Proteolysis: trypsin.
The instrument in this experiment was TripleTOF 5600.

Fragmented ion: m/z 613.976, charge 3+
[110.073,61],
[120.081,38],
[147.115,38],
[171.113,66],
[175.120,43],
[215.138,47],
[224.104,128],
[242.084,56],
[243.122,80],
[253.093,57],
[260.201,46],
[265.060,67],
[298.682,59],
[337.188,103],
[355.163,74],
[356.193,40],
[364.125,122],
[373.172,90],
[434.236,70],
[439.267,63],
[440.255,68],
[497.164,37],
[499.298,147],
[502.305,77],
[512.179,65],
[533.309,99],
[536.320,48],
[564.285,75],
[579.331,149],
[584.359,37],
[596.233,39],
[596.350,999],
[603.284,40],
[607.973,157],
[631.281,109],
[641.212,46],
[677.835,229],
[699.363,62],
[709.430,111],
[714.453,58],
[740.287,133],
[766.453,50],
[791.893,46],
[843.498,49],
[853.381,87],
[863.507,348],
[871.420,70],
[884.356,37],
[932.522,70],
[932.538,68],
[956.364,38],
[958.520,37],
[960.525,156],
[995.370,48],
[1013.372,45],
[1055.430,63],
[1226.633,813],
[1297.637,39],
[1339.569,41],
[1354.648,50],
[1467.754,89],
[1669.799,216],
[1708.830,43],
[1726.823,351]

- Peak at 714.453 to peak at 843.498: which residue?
  With a residue mass of 129.043, glutamate (E) matches the gap of 129.045.

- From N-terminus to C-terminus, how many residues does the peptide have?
  The peptide has 17 residues.

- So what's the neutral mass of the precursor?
  1838.906 Da, which is the difference m/z − 1.00728 multiplied by 3.

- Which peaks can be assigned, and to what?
  y1 147.115; y2 260.201; y4 502.305; y6 714.453; y7 843.498; y8 958.520; y11 1297.637; y12 1354.648; y12²⁺ 677.835; y13 1467.754; y14²⁺ 791.893; y15 1669.799; y16 1726.823; b2 171.113; b4 373.172; y16-H2O 1708.830; b4-H2O 355.163; precursor-H2O³⁺ 607.973; internal INQ 356.193; internal DHDE 497.164; immonium H 110.073

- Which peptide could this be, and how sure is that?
  LGSDIGSDHDEVINQIK 99%

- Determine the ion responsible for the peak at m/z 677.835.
  m/z 677.835 corresponds to y12²⁺, i.e. the last 12 residues (GSDHDEVINQIK), charge 2+.

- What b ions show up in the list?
  b2 and b4.

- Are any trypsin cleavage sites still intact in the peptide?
  Count: 0.